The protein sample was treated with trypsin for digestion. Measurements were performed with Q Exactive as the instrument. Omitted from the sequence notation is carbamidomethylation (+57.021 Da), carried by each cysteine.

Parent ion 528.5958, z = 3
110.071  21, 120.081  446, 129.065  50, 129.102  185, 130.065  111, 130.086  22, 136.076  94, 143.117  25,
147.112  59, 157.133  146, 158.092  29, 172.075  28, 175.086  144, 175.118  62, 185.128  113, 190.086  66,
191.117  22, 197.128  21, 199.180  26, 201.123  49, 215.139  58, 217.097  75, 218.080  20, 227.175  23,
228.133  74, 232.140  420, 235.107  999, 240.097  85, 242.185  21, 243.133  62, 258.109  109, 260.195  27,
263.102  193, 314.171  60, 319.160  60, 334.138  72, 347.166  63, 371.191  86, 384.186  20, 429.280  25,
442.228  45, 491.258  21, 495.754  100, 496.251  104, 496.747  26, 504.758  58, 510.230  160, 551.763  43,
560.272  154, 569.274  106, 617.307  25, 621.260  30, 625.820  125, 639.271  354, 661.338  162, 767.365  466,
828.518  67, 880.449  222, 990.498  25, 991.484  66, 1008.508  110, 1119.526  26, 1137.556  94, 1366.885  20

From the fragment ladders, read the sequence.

Precursor at m/z 528.5958 and 3+, hence neutral mass 1582.766 Da.

Beginning at water plus a proton (19.018), read the y ions from the C-terminus:
y1 175.118: +156.100 = R
y2 232.140: +57.022 = G
y3 347.166: +115.026 = D
y4 510.230: +163.064 = Y
y5 639.271: +129.041 = E
y6 767.365: +128.094 = K
y7 880.449: +113.084 = L/I
y8 1008.508: +128.059 = Q
y9 1137.556: +129.048 = E
What remains between the final y ion and the whole peptide (MH+)? 446.22 = an unread stretch

The b series goes from the N-terminus, and its starting value is a proton (1.007):
b2 263.102: +262.095 = a gap that could be D + F, or M + M
b3 334.138: +71.036 = A

b 334.138 plus y 1137.556 differs from the neutral mass plus two protons by 113.09 = L/I

Reading, N- to C-terminus: (262.095 Da)ALEQLKEYDGR (unresolved stretches are given as masses). L = Leu or Ile.

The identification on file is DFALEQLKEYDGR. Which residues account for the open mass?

262.095: DF, 262.095 by calculation
Calculated mass 1582.763 Da; observed 1582.766 Da.

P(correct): 99%
Peak labels: 120.08 is Imm-F | 136.08 is Imm-Y | 157.13 is int. AL-CO | 158.09 is y1-NH3 | 175.12 is y1 | 185.13 is int. AL | 215.14 is int. LE-CO | 232.14 is y2 | 235.11 is a2 | 240.10 is int. EQ-H2O | 242.19 is int. LK | 243.13 is int. LE | 258.11 is int. EQ | 263.10 is b2 | 314.17 is int. ALE | 334.14 is b3 | 347.17 is y3 | 371.19 is int. LEQ | 384.19 is y6 2+ | 442.23 is int. ALEQ | 495.75 is y8-H2O 2+ | 496.25 is y8-H2O 2+ M+1 | 504.76 is y8 2+ | 510.23 is y4 | 560.27 is y9-H2O 2+ | 569.27 is y9 2+ | 617.31 is y10-NH3 2+ | 621.26 is y5-H2O | 625.82 is y10 2+ | 639.27 is y5 | 661.34 is y11 2+ | 767.37 is y6 | 880.45 is y7 | 990.50 is y8-H2O | 991.48 is y8-NH3 | 1008.51 is y8 | 1137.56 is y9